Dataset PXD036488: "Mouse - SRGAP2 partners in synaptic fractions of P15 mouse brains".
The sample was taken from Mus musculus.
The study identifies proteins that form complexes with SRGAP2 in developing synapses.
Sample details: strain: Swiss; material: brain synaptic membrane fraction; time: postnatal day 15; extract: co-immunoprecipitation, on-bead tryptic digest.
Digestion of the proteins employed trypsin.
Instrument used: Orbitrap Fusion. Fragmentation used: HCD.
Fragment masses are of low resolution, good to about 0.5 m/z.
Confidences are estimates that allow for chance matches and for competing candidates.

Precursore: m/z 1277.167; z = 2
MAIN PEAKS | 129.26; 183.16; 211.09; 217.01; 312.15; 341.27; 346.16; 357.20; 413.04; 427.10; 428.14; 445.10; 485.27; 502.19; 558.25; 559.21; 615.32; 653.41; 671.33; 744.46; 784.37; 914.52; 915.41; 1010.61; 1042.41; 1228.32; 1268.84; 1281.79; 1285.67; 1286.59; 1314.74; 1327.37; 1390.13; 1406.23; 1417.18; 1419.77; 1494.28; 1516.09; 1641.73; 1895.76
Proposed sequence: SEEVLLLQDQINEQGLEIQNLK
Estimated confidence: probable
Monoisotopic mass: 2552.3334 Da | Protein: Golgb1 protein (Golgb1, B2RWW2) | Order not fixed by the main ion series: S1-E2, D9-I11, N12-E13, G15-L16, Q19-K22
Ion assignments: b(6) at 671.33, b(5) at 558.25, b(4) at 445.10, y(8) at 914.52, y(11) at 1285.67, y(11) iso1 at 1286.59, y(5) at 615.32, y(14) at 1641.73, b(3) at 346.16, y(3)-NH3 at 357.20, b(4)-H2O at 427.10, y(4) at 502.19, y(9) at 1042.41, y(4)-NH3 at 485.27, b(2) at 217.01, b(7) at 784.37, y(8) iso1 at 915.41, y(6) at 744.46